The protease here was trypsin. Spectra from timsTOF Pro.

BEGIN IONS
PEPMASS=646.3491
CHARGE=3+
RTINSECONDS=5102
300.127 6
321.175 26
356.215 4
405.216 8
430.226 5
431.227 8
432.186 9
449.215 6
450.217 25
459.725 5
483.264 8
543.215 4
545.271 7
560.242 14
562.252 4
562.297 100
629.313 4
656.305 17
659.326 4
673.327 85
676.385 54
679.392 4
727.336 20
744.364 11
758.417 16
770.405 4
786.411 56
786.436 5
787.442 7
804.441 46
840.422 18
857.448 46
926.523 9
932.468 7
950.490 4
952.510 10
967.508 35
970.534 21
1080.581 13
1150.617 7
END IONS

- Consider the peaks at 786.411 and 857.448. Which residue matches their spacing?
  The difference is 71.037, which corresponds to alanine (A), residue mass 71.037.

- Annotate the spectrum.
  internal GNQ at 300.127; y3 at 321.175; internal ILE at 356.215; b4 at 431.227; internal PYGN at 432.186; y4 at 450.217; b5 at 545.271; internal PYGNQ at 560.242; b6-NH3 at 656.305; b6 at 673.327; y6 at 676.385; a7 at 758.417; b7 at 786.411; y7-H2O at 786.436; y7 at 804.441; b8-NH3 at 840.422; b8 at 857.448; y8 at 967.508; b9 at 970.534; y9 at 1080.581

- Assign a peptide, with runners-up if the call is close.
  LPYGNQLALYQILESSK
P(correct): 0.99
Other possibilities: none in contention

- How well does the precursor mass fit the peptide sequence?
  The mass error is -2.6 ppm, as the calculated m/z is 646.3508.

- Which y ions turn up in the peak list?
  y3, y4, y6, y7, y8 and y9.

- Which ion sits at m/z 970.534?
  m/z 970.534 is assigned as b9, that is, the first 9 residues (LPYGNQLAL), charge 1+.